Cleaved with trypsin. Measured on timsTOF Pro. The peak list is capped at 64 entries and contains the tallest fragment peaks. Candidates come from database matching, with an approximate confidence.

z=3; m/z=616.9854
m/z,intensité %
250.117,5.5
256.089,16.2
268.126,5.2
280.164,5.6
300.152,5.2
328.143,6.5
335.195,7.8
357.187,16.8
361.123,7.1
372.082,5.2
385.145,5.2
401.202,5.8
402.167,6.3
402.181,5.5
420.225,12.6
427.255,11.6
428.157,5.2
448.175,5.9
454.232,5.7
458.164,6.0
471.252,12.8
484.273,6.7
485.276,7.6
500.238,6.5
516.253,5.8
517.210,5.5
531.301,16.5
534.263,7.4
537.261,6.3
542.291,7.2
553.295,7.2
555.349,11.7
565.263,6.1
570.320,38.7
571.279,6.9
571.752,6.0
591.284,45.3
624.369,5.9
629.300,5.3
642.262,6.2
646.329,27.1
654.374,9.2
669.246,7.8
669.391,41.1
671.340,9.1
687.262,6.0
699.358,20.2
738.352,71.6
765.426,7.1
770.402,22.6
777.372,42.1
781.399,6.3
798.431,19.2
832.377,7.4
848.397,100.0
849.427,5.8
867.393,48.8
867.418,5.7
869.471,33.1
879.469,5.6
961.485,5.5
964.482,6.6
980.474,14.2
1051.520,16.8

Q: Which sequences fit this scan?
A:
1. NKEVVVEALEFGNSWK (prob. 99%)

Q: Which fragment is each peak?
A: {"300.152": "int(VEA)", "335.195": "b6²⁺", "420.225": "y3", "427.255": "int(EVVV)", "454.232": "b4-NH3", "471.252": "b4", "516.253": "y4-H2O", "534.263": "y4", "553.295": "b5-NH3", "570.320": "b5", "591.284": "y5", "669.391": "b6", "738.352": "y6", "781.399": "b7-NH3", "798.431": "b7", "867.393": "y7", "869.471": "b8", "980.474": "y8", "1051.520": "y9"}
Another precursor seems to contribute: ADSIAMDWLGR, 2+, precursor 617.79. Ions: y4 531.301, y5 646.329, y7 848.397, y8 961.485